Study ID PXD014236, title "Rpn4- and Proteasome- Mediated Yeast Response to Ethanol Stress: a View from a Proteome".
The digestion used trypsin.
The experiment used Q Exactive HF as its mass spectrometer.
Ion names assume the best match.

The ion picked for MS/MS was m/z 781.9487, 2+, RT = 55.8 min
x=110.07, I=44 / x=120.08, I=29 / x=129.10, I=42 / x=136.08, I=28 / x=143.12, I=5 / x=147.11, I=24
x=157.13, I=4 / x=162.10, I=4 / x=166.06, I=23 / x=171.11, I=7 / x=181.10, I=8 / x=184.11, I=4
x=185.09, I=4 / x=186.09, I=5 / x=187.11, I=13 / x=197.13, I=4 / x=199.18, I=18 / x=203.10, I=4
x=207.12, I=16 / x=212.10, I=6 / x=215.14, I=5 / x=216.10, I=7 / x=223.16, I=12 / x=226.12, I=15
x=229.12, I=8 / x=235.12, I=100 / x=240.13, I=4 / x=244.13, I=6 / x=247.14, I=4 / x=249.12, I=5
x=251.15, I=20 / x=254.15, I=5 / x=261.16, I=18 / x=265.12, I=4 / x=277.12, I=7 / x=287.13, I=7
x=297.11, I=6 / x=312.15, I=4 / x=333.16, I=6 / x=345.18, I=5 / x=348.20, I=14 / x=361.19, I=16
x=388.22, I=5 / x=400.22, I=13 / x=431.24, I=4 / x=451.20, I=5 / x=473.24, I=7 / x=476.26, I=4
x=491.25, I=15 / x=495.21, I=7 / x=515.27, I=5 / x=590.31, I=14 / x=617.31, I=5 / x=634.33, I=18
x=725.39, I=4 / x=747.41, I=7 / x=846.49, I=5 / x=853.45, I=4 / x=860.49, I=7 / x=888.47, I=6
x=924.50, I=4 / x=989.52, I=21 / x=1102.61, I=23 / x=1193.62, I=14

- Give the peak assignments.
  147.11 is y1+ | 261.16 is y2+ | 491.25 is y4+ | 590.31 is y5+ | 888.47 is y8+ | 989.52 is y9+ | 1102.61 is y10+ | 860.49 is b8+ | 129.10 is y1-H2O+ | 244.13 is y2-NH3+ | 345.18 is y3-NH3+ | 473.24 is y4-H2O+ | 199.18 is a2+ | 287.13 is internal-TNA | 348.20 is internal-LPH | 400.22 is internal-LTNA | 634.33 is internal-PHLTNA | 110.07 is imm. H

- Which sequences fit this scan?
  LLPHLTNAIVETNK
Confidence in the match: 0.99

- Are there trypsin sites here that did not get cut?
  There are none.

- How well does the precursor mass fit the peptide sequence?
  Expected m/z 781.9487; deviation 0.0 ppm.

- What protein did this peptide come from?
  Elongation factor 3A (YEF3, P16521), residues 129 to 142.